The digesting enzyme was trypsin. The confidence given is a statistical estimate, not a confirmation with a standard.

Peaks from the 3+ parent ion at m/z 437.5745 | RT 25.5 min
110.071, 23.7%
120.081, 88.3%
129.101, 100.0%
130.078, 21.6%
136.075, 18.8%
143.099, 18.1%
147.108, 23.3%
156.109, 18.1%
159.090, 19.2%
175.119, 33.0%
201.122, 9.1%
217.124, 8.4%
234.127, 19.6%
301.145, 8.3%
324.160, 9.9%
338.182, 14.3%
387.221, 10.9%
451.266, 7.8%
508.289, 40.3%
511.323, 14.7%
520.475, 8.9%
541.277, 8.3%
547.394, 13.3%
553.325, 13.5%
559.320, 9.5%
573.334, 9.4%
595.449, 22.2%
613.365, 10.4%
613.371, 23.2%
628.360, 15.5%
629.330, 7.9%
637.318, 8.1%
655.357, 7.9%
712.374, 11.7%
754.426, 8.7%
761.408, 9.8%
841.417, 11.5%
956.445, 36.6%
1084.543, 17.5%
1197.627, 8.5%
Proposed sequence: ILKDEGFGLYR, 0.80; alternatively IIKDEGFGLYR, 0.20
Observed mass: 1309.702 Da
Annotation, assuming the first: imm. F = 120.081, imm. Y = 136.075, y1 = 175.119, y2 = 338.182, y3 = 451.266, y4 = 508.289, y5 = 655.357, y6 = 712.374, y7 = 841.417, y8 = 956.445, y9 = 1084.543, y10 = 1197.627